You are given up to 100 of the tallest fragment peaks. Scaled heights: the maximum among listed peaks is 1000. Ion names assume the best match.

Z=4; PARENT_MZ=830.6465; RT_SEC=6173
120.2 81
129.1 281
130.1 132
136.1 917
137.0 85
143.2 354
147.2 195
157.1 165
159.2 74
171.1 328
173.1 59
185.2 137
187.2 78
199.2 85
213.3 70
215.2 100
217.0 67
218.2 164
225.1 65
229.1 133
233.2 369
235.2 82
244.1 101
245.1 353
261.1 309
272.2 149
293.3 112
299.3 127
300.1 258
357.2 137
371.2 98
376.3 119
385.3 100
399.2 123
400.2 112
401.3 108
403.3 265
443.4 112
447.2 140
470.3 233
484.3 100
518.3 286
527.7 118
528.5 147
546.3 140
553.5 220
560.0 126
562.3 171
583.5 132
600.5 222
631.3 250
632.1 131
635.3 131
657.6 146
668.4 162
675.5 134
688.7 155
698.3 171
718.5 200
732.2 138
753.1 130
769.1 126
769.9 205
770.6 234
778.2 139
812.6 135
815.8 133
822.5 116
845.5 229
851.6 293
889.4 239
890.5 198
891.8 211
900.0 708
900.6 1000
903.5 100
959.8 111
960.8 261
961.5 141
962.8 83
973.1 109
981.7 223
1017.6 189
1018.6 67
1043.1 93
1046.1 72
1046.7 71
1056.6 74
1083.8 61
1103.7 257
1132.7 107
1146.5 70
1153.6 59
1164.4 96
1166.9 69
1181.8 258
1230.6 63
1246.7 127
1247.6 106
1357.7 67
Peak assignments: 120.2 Imm-F, 129.1 y1-H2O, 136.1 Imm-Y, 143.2 a2, 147.2 y1, 171.1 b2, 218.2 y2, 272.2 y3-NH3, 385.3 y4-H2O, 399.2 b4, 403.3 y4, 470.3 b5, 518.3 y5, 631.3 y6, 698.3 b7, 718.5 y7, 769.9 y14++, 845.5 b8, 851.6 y15++, 889.4 y9, 900.0 y16++, 981.7 y17++, 1017.6 y10, 1018.6 y10 13C, 1046.1 y18++, 1083.8 y29+++, 1103.7 y19++, 1132.7 y11, 1181.8 y21++, 1246.7 y12, 1247.6 y12 13C, 1357.7 y13-H2O
ID: AVLDAIDFIGVDEYPYYENDKGNSIDNAAK (confidence 99%)
Modifications: none
Formula: C148H219N35O52
Monoisotopic mass: 3318.5568 Da
Mass error: +0.0 ppm
Share of listed intensity explained: 42%
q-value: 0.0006
Protein's organism: Fusarium oxysporum

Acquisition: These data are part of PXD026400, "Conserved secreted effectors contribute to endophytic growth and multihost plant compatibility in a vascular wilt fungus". The sample comes from Fusarium oxysporum f. sp. lycopersici 4287. Sample details: strain: 4287; extract: secreted proteins, 3 kDa cutoff concentrate, in-gel trypsin digest. Proteins were digested with trypsin. Data were collected on LTQ Orbitrap Elite. Fragment tolerance: 0.5 m/z.